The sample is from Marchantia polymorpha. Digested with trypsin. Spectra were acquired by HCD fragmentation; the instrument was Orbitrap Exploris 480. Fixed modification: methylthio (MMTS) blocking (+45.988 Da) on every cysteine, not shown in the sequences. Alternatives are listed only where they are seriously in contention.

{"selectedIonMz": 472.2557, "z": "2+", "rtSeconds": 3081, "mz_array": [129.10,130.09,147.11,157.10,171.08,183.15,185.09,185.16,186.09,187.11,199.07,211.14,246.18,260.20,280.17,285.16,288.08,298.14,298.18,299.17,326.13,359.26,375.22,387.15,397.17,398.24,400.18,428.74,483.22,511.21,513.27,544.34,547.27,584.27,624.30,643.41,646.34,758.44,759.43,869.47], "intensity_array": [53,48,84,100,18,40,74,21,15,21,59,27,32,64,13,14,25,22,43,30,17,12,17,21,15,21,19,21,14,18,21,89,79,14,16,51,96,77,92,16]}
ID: SPLVGDDLK
P(correct): 0.99
Could also be: nothing close
PTMs: none
Explained intensity: 59%
Cleavages seen: 7 of 8
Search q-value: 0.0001
Precursor neutral mass: 942.497 Da
Fragment ions: 129.10: y1-18, 130.09: y1-17, 147.11: y1, 157.10: a2, 183.15: internal PL-28, 185.09: b2, 211.14: internal PL, 260.20: y2, 280.17: b3-18, 288.08: internal GDD, 298.18: b3, 375.22: y3, 387.15: internal VGDD, 428.74: y8^2, 547.27: y5, 646.34: y6, 759.43: y7